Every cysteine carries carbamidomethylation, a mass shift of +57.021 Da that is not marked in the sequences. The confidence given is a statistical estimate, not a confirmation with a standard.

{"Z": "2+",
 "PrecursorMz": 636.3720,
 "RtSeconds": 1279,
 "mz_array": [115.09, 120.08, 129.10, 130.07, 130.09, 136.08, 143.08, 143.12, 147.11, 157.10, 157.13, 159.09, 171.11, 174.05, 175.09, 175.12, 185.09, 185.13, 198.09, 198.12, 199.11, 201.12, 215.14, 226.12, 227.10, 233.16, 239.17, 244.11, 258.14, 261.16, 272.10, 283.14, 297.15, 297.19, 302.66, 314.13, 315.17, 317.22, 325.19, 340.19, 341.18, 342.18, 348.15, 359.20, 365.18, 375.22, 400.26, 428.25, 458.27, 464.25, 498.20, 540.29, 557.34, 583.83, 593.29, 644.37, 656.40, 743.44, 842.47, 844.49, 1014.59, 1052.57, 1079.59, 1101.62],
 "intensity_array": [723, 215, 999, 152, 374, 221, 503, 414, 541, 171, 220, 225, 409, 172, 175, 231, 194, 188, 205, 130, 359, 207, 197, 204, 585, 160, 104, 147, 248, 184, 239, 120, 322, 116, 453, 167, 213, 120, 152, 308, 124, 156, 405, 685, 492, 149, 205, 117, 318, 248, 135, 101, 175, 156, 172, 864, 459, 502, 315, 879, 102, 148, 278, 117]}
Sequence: GLSGLTVSVVPSR [very high, 99%]
Mods: none; Elemental formula: C55H98N16O18; Monoisotopic mass: 1270.7245 Da; Share of listed intensity explained: 32%; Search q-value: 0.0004; Protein match: Subtilisin-like protease (LOC100823367, A0A2K2DA75); Position in protein: 712-724; Organism: Brachypodium distachyon
Fragment matches: a2 143.12, b2 171.11, y1 175.12, b3 258.14, b4-H2O 297.15, b4 315.17, y3-NH3 342.18, y3 359.20, a5 400.26, b5 428.25, y4 458.27, y5 557.34, y6 644.37, y7 743.44, y8 844.49, y10 1014.59, y11 1101.62

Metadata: The biological material was derived from Brachypodium distachyon. Conditions of this sample: material: leaf; health: healthy; extract: co-immunoprecipitation eluate, in-gel trypsin digest. Cleaved with trypsin. Instrument used: Q Exactive HF. Fragmentation used: HCD.